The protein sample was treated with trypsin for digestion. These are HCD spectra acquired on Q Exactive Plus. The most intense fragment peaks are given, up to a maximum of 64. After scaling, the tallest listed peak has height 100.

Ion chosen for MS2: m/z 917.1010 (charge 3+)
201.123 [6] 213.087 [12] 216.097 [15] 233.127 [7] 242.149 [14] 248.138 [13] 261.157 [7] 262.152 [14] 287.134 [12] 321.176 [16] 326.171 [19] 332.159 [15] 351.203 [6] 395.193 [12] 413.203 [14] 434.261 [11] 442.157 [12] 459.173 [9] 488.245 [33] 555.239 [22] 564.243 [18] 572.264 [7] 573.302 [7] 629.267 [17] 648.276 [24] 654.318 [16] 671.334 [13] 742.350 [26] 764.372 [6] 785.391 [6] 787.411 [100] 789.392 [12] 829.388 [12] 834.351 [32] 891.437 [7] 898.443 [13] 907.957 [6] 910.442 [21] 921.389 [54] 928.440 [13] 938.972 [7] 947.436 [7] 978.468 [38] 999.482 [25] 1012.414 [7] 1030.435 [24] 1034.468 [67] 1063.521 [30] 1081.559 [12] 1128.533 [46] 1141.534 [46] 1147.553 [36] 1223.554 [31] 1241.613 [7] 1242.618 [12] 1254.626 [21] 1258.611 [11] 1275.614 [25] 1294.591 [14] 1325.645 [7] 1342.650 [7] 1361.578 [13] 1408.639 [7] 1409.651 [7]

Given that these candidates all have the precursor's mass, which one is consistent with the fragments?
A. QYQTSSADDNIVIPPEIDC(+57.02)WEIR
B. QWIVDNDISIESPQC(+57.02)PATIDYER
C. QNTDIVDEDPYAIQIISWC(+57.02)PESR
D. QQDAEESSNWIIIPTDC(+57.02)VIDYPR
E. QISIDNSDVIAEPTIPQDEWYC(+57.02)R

The answer is QNTDIVDEDPYAIQIISWC(+57.02)PESR, option C. b and y ion matches: 0 for A, 0 for B, 12 for C, 0 for D and 2 for E.

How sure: 0.99
Annotation:
- y_8, 1034.468
- y_7, 921.389
- y_9, 1147.553
- y_4, 488.245
- y_6, 834.351
- y_10, 1275.614
- y_5, 648.276
- b_9, 1030.435
- b_5-NH3, 555.239
- int(PYA), 332.159
- y_2, 262.152
- b_12, 1361.578
- b_6, 671.334
- b_4-NH3, 442.157
- int(VDED), 459.173
- int(PYAIQ), 573.302
- b_5, 572.264
- b_9-H2O, 1012.414